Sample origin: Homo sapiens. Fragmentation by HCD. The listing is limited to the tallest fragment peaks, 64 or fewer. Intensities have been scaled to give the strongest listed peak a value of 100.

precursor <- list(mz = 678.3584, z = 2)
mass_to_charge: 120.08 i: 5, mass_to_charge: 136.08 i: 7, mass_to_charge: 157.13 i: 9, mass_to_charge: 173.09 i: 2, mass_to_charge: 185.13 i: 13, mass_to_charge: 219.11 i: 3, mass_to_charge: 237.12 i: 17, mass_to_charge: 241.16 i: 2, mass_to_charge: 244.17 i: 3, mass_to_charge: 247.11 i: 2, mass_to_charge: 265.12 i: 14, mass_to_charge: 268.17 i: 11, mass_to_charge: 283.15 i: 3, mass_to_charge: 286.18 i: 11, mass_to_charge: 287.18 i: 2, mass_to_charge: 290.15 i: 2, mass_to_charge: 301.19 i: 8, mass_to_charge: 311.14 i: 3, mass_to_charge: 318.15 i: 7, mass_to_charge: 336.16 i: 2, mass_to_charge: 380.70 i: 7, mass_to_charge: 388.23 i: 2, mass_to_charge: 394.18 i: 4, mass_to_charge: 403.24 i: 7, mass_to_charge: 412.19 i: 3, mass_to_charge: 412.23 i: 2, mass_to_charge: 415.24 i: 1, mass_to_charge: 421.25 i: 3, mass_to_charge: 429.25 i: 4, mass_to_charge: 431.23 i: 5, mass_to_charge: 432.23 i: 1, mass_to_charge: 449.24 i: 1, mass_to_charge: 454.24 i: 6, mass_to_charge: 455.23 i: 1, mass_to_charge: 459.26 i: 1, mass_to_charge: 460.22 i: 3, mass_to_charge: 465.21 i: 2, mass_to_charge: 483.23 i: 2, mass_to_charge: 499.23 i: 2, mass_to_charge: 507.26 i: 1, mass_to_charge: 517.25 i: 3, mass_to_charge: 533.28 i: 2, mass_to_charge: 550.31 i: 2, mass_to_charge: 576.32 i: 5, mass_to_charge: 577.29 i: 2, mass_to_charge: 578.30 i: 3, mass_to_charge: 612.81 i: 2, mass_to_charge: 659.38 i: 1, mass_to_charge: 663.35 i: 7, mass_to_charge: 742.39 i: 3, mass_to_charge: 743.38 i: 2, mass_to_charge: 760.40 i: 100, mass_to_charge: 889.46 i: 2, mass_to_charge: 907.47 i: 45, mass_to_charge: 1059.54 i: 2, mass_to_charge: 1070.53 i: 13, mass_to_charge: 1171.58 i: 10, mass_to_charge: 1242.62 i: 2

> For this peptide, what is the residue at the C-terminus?
Lysine, i.e. K.

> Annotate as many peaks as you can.
760.40 (y7), 907.47 (y8), 237.12 (internal-TY-28), 265.12 (internal-TY), 185.13 (b2), 1070.53 (y9), 286.18 (b3), 268.17 (b3-18), 1171.58 (y10), 157.13 (a2), 301.19 (y3), 380.70 (y7^2), 318.15 (internal-ATY-18), 136.08 (immonium Y), 663.35 (y6), 454.24 (y8^2), 431.23 (b4-18), 576.32 (y5), 120.08 (immonium F), 429.25 (y4), 394.18 (internal-TYF-18), 460.22 (internal-PSFQ), 283.15 (internal-YF-28), 578.30 (b5-18), 742.39 (y7-18), 421.25 (a4), 517.25 (internal-PSFQG), 412.19 (internal-TYF), 244.17 (y2), 311.14 (internal-YF), 1242.62 (y11), 336.16 (internal-ATY), 743.38 (y7-17), 612.81 (y11-18^2), 247.11 (internal-TY-18), 577.29 (y10-18^2), 483.23 (internal-ATYF), 173.09 (internal-AT), 889.46 (y8-18), 412.23 (y4-17), 449.24 (b4)

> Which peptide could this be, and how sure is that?
LATYFPSFQGPK, very strong, 99%

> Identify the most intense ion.
m/z 760.40 represents y7, namely the last 7 residues (PSFQGPK), charge 1+.

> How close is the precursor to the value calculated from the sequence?
The error is +7.5 ppm relative to the theoretical m/z of 678.3533.

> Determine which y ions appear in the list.
y2, y3, y4, y5, y6, y7, y8, y9, y10 and y11.

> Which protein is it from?
Guanine nucleotide-binding protein subunit alpha-15 (GNA15, P30679), residues 291 to 302.